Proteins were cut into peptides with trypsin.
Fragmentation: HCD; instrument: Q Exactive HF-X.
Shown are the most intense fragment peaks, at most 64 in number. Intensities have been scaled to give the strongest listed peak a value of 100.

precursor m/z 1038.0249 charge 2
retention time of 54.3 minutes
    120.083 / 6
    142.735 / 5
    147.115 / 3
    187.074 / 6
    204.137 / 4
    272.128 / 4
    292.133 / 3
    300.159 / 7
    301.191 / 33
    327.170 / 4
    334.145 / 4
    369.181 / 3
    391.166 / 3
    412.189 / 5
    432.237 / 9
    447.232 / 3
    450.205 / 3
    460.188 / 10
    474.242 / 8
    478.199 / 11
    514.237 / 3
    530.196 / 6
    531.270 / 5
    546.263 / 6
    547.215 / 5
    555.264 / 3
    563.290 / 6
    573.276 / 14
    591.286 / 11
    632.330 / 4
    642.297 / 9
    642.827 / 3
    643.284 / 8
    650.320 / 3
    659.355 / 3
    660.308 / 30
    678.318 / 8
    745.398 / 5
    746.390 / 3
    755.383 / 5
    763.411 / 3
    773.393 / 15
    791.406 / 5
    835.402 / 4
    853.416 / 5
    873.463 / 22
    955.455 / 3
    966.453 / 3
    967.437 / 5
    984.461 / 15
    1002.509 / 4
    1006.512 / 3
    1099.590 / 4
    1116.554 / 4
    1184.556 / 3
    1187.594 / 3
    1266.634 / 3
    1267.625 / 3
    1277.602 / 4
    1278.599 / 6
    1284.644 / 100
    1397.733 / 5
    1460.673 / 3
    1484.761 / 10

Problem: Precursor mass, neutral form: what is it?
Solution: Mass (neutral) 2074.035 Da, computed as (m/z − 1.00728) × 2.

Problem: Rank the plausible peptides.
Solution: SGFGELSIPANEPGSSIMPGK
Confidence in the match: 99%
Next best: none found

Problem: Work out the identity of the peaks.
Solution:
* 1284.644 = y13
* 301.191 = y3
* 660.308 = b7-H2O
* 873.463 = y9
* 773.393 = b8-H2O
* 573.276 = b6-H2O
* 591.286 = b6
* 478.199 = b5
* 460.188 = b5-H2O
* 1484.761 = y15
* 432.237 = y4
* 678.318 = b7
* 300.159 = internal GEL
* 120.083 = imm. F
* 563.290 = a6
* 187.074 = internal GE
* 1397.733 = y14
* 791.406 = b8
* 412.189 = internal PANE
* 1002.509 = y10
* 1116.554 = y11
* 204.137 = y2
* 334.145 = internal FGE
* 642.827 = y13²⁺
* 292.133 = b3
* 450.205 = a5
* 1267.625 = y13-NH3
* 147.115 = y1
* 763.411 = a8
* 1187.594 = y12
* 391.166 = internal GFGE
* 1266.634 = y13-H2O
* 447.232 = internal FGEL
* 650.320 = a7